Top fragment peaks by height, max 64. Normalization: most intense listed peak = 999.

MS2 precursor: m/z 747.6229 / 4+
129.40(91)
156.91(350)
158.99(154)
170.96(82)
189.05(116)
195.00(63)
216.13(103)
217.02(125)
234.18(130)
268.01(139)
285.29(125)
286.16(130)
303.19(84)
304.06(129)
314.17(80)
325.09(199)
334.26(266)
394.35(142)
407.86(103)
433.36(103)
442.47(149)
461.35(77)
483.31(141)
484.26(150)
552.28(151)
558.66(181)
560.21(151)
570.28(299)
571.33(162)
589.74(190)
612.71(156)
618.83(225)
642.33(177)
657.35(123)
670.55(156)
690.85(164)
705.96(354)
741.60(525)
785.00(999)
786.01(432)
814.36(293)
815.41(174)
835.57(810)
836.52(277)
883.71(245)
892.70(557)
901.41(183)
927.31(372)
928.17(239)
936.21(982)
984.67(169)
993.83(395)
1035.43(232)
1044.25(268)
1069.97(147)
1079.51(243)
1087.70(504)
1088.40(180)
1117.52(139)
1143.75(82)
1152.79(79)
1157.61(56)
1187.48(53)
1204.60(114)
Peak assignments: y11 2+ = 670.55, y12 2+ = 705.96, y13 2+ = 741.60, y14 2+ = 785.00, y15 2+ = 835.57, y16 2+ = 892.70, y17 2+ = 936.21, y18 2+ = 993.83, y19 2+ = 1044.25, y20 2+ = 1087.70, b2 = 285.29, b5 = 570.28, b6 2+ = 334.26, b7 = 814.36, b7 2+ = 407.86, b8 = 901.41, b11 = 1204.60, y4-NH3 = 484.26, b5-H2O = 552.28, b11-NH3 = 1187.48, b4 or y4-H2O = 483.31, b10 or b21 2+ = 1117.52, b7 iso1 = 815.41
Plausible peptides:
1. QRPTSPFSTDSNTSAAQNQSQRPRPTK: 0.98
Mods: none
Chemical formula: C122H199N43O45
Backbone bonds with an ion: 13 of 26
Protein: Roundabout homolog 2 (Robo2, Q7TPD3)
Location: 1266-1292
Species: Mus musculus
Precursor neutral mass: 2986.462 Da
Order taken from the database: Q1-R2, P3-S5, Q17-K27

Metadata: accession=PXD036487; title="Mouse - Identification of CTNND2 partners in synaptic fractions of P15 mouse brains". The analysed material came from Mus musculus. Sample details: strain: Swiss; material: brain synaptic membrane fraction; time: postnatal day 15. The peptides come from proteins digested with trypsin. The spectra come from Orbitrap Fusion, and fragmentation was by HCD. Fragment tolerance: 0.5 m/z.